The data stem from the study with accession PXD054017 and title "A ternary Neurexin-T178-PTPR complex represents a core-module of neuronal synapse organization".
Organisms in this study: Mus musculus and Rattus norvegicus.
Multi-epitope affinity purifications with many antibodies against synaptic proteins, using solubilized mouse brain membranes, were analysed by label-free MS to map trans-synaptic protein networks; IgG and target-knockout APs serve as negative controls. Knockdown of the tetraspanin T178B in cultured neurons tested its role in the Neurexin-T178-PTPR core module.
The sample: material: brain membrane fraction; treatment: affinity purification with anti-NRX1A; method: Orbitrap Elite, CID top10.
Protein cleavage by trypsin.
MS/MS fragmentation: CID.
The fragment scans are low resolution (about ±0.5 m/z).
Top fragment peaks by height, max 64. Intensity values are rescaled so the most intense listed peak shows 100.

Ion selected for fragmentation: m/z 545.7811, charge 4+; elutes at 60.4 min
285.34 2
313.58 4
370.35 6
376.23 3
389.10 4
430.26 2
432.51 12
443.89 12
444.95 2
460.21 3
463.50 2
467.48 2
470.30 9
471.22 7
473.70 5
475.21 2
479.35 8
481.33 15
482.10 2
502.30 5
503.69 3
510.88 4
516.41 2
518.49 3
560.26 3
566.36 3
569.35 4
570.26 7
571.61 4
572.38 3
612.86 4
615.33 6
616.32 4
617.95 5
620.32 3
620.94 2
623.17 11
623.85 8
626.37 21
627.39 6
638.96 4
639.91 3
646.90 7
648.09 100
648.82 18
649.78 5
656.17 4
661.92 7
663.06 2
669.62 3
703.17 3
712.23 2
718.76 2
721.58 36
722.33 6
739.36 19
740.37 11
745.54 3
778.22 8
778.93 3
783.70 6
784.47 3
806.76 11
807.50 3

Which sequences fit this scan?
HGFQVGLFPGHC(+57.02)VELINQK (confidence 99%)

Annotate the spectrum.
[(615.33, "y5"), (648.09, "y11^2+"), (432.51, "y11^3+"), (721.58, "y12^2+"), (481.33, "y12^3+"), (778.22, "y13^2+"), (806.76, "y14^2+"), (470.30, "b4"), (569.35, "b5"), (626.37, "b6"), (739.36, "b7"), (443.89, "b8^2+"), (627.39, "b6 isotope"), (740.37, "b7 isotope")]

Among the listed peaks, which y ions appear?
y5, y11, y12, y13 and y14.

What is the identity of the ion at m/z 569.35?
m/z 569.35 is assigned as b5, that is, the first 5 residues (HGFQV), charge 1+.

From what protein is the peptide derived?
Rho GTPase-activating protein 32 (Arhgap32, Q811P8, Mus musculus), residues 304 to 322; the same sequence is also encoded elsewhere (other genes: 1).

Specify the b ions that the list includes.
b4, b5, b6, b7 and b8.